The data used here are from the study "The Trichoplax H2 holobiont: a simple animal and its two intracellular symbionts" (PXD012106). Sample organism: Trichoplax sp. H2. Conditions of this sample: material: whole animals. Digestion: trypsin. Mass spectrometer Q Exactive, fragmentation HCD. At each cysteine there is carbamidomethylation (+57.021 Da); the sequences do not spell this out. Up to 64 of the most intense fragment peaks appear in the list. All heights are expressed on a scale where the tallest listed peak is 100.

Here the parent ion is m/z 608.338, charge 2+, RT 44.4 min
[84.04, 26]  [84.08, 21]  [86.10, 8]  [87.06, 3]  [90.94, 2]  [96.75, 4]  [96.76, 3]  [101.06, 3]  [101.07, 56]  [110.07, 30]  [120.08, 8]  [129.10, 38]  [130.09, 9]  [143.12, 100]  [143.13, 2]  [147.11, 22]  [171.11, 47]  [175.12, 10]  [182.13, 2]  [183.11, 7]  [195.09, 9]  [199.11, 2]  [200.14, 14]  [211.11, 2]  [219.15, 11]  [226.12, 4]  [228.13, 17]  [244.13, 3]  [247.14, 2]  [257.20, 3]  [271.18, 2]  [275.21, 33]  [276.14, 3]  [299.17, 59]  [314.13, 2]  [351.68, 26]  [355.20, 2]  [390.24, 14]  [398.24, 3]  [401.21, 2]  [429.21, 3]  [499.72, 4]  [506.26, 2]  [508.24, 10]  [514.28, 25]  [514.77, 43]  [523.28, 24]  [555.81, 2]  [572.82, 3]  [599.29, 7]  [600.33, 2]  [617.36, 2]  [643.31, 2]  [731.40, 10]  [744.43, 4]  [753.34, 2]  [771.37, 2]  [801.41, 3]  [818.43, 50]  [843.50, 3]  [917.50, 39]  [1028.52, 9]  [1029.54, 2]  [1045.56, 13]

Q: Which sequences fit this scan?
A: AVQVSNNIDKK, secure, 99%

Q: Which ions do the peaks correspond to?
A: [(84.04, "immonium Q-NH3"), (84.08, "immonium K-NH3"), (86.10, "immonium L/I"), (87.06, "immonium N"), (101.07, "immonium Q"), (129.10, "y1-H2O"), (130.09, "y1-NH3"), (143.12, "a2"), (147.11, "y1"), (171.11, "b2"), (200.14, "internal VQ-CO"), (228.13, "internal VQ"), (244.13, "internal DK"), (257.20, "y2-H2O"), (271.18, "a3"), (275.21, "y2"), (299.17, "b3"), (390.24, "y3"), (398.24, "b4"), (401.21, "y7-NH3++"), (429.21, "internal QVSN"), (514.28, "y9-H2O++"), (514.77, "y9-NH3++"), (523.28, "y9++"), (572.82, "y10++"), (600.33, "y5-NH3"), (617.36, "y5"), (731.40, "y6"), (801.41, "y7-NH3"), (818.43, "y7"), (917.50, "y8"), (1045.56, "y9")]

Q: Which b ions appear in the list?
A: b2, b3 and b4.

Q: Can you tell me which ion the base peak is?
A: The peak at m/z 143.12 is the ion a2, which here means the first 2 residues (AV), charge 1+, minus CO.